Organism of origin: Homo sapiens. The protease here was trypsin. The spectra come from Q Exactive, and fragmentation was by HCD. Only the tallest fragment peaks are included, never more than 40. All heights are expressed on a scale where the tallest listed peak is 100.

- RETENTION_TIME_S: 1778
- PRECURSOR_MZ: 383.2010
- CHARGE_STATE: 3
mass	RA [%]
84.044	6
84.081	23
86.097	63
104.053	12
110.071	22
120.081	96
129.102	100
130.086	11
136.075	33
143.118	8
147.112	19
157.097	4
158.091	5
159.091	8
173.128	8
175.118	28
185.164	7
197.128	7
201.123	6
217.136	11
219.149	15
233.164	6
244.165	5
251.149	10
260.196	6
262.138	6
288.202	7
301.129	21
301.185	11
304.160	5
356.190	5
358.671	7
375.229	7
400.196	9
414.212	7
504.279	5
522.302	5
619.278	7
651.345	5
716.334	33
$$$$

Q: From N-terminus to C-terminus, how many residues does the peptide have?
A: Residues: 9.

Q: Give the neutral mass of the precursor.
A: Take the m/z, subtract 1.00728, multiply what remains by 3, and you get 1146.581 Da.

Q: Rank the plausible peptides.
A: GVFKPWEER (99%)

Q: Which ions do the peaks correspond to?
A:
  129.102 a2
  120.081 imm. F
  716.334 y5
  175.118 y1
  84.081 imm. K-NH3
  159.091 imm. W
  358.671 y5++
  619.278 y4
  84.044 imm. E-H2O
  158.091 y1-NH3
  157.097 b2

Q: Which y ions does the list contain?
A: y1, y4 and y5.